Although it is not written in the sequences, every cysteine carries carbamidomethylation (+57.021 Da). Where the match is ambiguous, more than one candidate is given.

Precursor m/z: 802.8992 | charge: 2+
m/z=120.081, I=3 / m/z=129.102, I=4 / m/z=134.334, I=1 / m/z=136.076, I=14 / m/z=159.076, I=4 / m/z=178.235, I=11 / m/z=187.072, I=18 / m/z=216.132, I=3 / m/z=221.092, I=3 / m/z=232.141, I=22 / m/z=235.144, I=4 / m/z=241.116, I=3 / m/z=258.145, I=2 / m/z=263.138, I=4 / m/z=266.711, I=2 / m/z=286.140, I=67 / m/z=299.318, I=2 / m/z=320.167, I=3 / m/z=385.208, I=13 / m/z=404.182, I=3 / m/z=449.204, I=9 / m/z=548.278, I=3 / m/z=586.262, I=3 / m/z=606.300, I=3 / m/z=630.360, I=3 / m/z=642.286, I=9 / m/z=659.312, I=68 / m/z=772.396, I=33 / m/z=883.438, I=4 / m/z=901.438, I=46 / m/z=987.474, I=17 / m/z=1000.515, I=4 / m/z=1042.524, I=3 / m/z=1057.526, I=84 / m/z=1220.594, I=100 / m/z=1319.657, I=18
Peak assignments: 1220.594 = y11, 1057.526 = y10, 659.312 = y6, 286.140 = b3, 901.438 = y8, 772.396 = y7, 232.141 = y2, 187.072 = b2, 1319.657 = y12, 136.076 = immonium Y, 385.208 = b4, 642.286 = y6-NH3, 449.204 = int(YGVE), 159.076 = a2, 235.144 = int(VY-CO), 1000.515 = y9, 263.138 = int(VY), 221.092 = int(YG), 258.145 = a3
Putative peptide: DAVVYGVEIPNTDGR (high, 99%)
PTMs: none
Chemical formula: C69H109N19O25
Calculated mass: 1603.7842 Da
Precursor mass error: -0.2 ppm
Measured neutral mass: 1603.784 Da
Residues the ladder does not order: D1-A2, P10-D13, G14-R15

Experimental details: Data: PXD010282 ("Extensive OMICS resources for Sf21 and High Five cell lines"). Species listed for the study: Spodoptera frugiperda and Trichoplusia ni. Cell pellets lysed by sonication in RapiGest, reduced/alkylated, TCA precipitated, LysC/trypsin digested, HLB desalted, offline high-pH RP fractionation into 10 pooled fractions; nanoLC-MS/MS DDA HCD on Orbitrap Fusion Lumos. Proteins were digested with trypsin. The peak lists were processed by MaxQuant, which moves fragments of known charge to their 1+ m/z.